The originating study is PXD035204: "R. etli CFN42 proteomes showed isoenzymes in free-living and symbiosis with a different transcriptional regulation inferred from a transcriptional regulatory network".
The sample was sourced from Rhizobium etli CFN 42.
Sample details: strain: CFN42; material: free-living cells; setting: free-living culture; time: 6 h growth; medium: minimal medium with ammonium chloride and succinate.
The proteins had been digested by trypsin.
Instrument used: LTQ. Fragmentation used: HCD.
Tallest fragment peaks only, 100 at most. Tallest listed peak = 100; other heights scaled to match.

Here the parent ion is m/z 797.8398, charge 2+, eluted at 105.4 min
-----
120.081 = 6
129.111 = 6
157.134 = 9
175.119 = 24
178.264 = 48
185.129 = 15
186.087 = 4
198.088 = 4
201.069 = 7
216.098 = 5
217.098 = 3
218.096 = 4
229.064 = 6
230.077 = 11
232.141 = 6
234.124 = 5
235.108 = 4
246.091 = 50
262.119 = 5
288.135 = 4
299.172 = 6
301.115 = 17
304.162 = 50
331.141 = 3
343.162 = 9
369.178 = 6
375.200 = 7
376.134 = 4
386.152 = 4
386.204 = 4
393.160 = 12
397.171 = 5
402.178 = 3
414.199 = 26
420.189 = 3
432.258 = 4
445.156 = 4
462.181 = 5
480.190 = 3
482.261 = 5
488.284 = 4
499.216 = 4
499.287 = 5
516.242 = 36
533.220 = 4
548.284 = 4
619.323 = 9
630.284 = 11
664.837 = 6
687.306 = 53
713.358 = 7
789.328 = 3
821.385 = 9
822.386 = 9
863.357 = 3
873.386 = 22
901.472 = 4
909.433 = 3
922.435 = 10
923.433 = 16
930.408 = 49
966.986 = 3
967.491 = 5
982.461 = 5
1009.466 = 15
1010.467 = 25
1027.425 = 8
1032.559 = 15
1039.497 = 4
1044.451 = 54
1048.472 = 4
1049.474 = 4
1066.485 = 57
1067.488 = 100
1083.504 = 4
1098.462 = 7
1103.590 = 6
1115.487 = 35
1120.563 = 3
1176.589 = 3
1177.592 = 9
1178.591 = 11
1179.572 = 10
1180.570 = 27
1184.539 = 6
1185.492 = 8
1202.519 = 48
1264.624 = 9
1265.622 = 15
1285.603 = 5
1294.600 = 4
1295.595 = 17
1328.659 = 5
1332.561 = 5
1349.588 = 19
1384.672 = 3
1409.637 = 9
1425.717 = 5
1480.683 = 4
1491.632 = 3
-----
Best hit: MNFSANGWGNPDER
Chance of being right: 0.99
Mods: none
Molecular formula: C67H95N21O23S
Monoisotopic mass: 1593.6630 Da
Error: +1.3 ppm
Matched intensity: 44%
Bonds covered: 11 of 13
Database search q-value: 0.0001
Taxon: Rhizobium etli
Precursor neutral mass: 1593.665 Da
Order not shown by the fragments: M1-N2, P11-D12
What each peak is: 1044.451 y9, 687.306 y6, 246.091 b2, 304.162 y2, 930.408 y8, 1202.519 y11, 516.242 y4, 1115.487 y10, 175.119 y1, 873.386 y7, 1349.588 y12, 393.160 b3, 630.284 y5, 1185.492 y11-NH3, 1027.425 y9-NH3, 1098.462 y10-NH3, 120.081 imm(F), 229.064 b2-NH3, 1332.561 y12-NH3, 462.181 b4-H2O, 262.119 int. NF, 234.124 int. NF-CO, 186.087 int. AN, 235.108 int. FS, 218.096 a2, 533.220 b5-H2O, 376.134 b3-NH3, 499.216 y4-NH3, 789.328 precursor-NH3(2+), 420.189 int. NFSA, 480.190 b4, 217.098 int. FS-H2O
Another precursor seems to contribute: IANDLGSTSDMLAER/2 at m/z 796.88, with 185.129 b2, 299.172 b3, 375.200 y3, 414.199 b4, 488.284 y4, 619.323 y5, 821.385 y7, 922.435 y8, 1009.466 y9, 1066.485 y10, 1179.572 y11, 1294.600 y12